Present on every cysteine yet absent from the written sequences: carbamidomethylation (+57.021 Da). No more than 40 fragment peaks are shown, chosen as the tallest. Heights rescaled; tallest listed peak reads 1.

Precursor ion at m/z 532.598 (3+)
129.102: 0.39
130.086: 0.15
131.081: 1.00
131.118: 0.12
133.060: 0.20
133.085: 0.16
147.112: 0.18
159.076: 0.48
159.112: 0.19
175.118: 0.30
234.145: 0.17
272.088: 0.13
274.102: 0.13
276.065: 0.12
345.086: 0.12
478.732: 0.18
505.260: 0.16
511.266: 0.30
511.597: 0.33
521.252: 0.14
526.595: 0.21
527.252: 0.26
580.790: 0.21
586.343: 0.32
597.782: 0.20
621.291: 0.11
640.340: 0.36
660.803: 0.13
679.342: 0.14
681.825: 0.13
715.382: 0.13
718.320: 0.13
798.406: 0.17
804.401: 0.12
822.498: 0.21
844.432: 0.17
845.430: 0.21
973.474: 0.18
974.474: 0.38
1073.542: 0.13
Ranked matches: none found

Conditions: Biological source: Mus musculus. Recorded for this sample: medium: heavy lysine (13C6-lysine) diet. The protease used was trypsin. The instrument was Q Exactive, and the fragmentation method was HCD.